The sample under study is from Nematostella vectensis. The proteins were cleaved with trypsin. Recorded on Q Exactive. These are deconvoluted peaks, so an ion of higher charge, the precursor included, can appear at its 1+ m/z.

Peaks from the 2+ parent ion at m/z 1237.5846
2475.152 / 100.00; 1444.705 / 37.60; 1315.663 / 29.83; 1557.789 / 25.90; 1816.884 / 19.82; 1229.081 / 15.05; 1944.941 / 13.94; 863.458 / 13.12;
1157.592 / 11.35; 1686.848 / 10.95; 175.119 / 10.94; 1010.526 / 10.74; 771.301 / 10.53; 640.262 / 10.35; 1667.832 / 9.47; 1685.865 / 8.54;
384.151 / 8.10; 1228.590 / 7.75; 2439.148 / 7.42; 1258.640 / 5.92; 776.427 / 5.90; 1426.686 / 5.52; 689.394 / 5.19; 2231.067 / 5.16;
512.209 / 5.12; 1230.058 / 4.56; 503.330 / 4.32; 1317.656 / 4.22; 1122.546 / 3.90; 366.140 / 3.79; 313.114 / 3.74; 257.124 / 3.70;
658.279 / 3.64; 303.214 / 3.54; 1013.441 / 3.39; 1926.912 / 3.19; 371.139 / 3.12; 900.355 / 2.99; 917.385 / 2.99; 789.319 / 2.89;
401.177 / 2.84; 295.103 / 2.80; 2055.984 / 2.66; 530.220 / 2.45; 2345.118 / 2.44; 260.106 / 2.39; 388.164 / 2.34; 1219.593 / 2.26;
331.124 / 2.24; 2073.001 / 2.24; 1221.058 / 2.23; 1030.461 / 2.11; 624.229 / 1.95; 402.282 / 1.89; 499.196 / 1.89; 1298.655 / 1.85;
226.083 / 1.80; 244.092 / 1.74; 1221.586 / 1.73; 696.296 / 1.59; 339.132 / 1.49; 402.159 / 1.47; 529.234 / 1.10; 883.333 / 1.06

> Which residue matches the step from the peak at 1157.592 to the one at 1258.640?
Gap: 101.048 | Match: threonine (T) | Residue mass: 101.048

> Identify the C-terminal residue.
R = arginine.

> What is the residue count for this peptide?
It has 22 residues.

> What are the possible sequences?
{"ENSAQQMQIEGTFFSSGETVKR": 0.99}

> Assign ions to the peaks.
  175.119 y1
  226.083 b2-H2O
  244.092 b2
  257.124 internal QQ
  260.106 internal QM
  303.214 y2
  313.114 b3-H2O
  331.124 b3
  384.151 b4-H2O
  388.164 internal QQM
  401.177 internal NSAQ
  402.159 b4
  402.282 y3
  503.330 y4
  512.209 b5-H2O
  530.220 b5
  640.262 b6-H2O
  658.279 b6
  689.394 y6
  771.301 b7-H2O
  776.427 y7
  789.319 b7
  863.458 y8
  900.355 b8-NH3
  917.385 b8
  1010.526 y9
  1013.441 b9-NH3
  1030.461 b9
  1157.592 y10
  1229.081 parent-NH3++
  1258.640 y11
  1315.663 y12
  1426.686 y13-H2O
  1444.705 y13
  1557.789 y14
  1667.832 y15-H2O
  1816.884 y16
  1944.941 y17
  2055.984 y18-NH3
  2073.001 y18
  2231.067 y20
  2345.118 y21

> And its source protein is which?
Vitellogenin (NEMVEDRAFT_v1g205229, A7S177), residues 1128 to 1149.